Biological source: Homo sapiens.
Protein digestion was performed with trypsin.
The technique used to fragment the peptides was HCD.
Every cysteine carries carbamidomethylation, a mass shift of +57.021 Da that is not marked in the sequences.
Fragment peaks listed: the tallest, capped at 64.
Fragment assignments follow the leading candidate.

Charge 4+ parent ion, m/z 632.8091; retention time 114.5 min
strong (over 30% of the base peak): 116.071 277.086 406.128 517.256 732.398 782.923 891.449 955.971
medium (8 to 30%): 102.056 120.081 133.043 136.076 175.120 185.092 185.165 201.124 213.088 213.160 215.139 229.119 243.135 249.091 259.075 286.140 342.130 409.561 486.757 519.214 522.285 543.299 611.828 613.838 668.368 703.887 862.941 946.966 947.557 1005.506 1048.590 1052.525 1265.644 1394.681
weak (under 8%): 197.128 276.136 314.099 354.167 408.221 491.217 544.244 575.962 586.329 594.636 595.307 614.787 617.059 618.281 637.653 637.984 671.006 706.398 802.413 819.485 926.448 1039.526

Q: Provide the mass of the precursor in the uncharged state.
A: From (m/z − 1.00728) × 4 we get 2527.207 Da.

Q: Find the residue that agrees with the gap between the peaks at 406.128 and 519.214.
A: For a gap of 113.086, the match is leucine or isoleucine (L/I), with residue mass 113.084.

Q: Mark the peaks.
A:
ion	m/z
y1 +R	175.12
y4 +PMN	517.26
y8^2	486.76
y9^2 +I	543.30
y10^2 +H	611.83
y10^3	408.22
y11^2 +L	668.37
y12^2 +A	703.89
y13^2 +G	732.40
y14^2 +T	782.92
y14^3	522.29
y15^2 +C	862.94
y16^2 +G	891.45
y16^3	594.64
y17^2 +E	955.97
y17^3	637.65
y18^2 +V	1005.51
b2 +M(ox)E	277.09
b3 +E	406.13
b4 +I	519.21
b5 +V	618.28
y17-H2O^2	946.97
b2-CH4SO	213.09
b2-H2O	259.08
b3-CH4SO	342.13
a2	249.09
a4	491.22
internal-IV-CO	185.17
internal-VE-CO	201.12
internal-IV	213.16
internal-EI-CO	215.14
internal-VE	229.12
internal-EI	243.14
internal-VEG	286.14
Imm-E	102.06
Imm-C(cam)	133.04
y17^3 iso1	637.98

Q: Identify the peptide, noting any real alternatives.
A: M(ox)EEIVEGCTGALHILARDPMNR 0.99

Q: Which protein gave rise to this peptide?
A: Junction plakoglobin (JUP, P14923), residues 556 to 577.